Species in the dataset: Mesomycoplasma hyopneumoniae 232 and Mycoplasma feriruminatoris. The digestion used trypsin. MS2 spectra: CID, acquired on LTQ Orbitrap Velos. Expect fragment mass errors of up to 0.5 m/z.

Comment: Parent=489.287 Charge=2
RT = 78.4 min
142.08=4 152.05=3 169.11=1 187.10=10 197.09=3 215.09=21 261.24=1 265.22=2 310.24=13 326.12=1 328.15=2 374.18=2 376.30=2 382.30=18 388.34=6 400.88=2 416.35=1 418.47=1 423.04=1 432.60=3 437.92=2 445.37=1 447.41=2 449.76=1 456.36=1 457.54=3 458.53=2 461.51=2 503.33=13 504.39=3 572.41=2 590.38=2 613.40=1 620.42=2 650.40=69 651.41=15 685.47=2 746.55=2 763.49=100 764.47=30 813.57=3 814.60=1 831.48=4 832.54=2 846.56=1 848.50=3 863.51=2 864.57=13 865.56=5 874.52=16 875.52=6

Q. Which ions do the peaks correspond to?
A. 388.34 is y3+, 503.33 is y4+, 650.40 is y5+, 763.49 is y6+, 382.30 is y6++, 864.57 is y7+, 215.09 is b2+, 590.38 is b5+, 831.48 is b7+, 197.09 is b2-H2O+, 310.24 is b3-H2O+, 572.41 is b5-H2O+, 813.57 is b7-H2O+, 187.10 is a2+, 447.41 is a4+, 504.39 is y4+ isotope, 651.41 is y5+ isotope, 764.47 is y6+ isotope, 814.60 is b7-H2O+ isotope, 832.54 is b7+ isotope, 865.56 is y7+ isotope

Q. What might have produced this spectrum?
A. LTIFDLQK [very high, 99%]

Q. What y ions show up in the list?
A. y3, y4, y5, y6 and y7.

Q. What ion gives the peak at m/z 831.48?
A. m/z 831.48 = b7+; the first 7 residues (LTIFDLQ), charge 1+.

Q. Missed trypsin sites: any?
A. No missed sites.